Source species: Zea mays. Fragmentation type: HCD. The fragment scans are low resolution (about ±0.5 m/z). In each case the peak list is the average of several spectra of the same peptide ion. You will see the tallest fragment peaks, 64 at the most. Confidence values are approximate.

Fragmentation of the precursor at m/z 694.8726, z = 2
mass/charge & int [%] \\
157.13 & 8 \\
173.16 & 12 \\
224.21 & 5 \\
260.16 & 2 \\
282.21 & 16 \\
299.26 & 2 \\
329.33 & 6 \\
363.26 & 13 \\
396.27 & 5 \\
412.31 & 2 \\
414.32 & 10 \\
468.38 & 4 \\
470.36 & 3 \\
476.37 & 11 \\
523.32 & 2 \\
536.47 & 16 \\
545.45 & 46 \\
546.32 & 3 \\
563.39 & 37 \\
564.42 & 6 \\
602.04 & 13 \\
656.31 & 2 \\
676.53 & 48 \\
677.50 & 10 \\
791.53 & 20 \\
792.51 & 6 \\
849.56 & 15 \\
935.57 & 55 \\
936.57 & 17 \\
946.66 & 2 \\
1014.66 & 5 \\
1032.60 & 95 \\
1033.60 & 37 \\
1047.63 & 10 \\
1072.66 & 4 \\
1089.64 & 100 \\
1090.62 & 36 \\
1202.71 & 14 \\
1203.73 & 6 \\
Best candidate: VSLGPSGDLSLTSR
P(correct): 0.99
Mods: none; Chemical formula: C58H101N17O22; Calculated monoisotopic mass: 1387.7307 Da; Bonds covered: 9 of 13
Identified fragments:
- y3, 363.26
- y4, 476.37
- y5, 563.39
- y6, 676.53
- y7, 791.53
- y7^2, 396.27
- y9, 935.57
- y9^2, 468.38
- y10, 1032.60
- y11, 1089.64
- y11^2, 545.45
- y12, 1202.71
- y12^2, 602.04
- y1-18, 157.13
- y10-18, 1014.66
- y11-17, 1072.66
- y11-18^2, 536.47
- b3-18, 282.21
- b6-18, 523.32
- a4, 329.33
- y5 isotope, 564.42
- y6 isotope, 677.50
- y7 isotope, 792.51
- y9 isotope, 936.57
- y10 isotope, 1033.60
- y11 isotope, 1090.62
- y12 isotope, 1203.73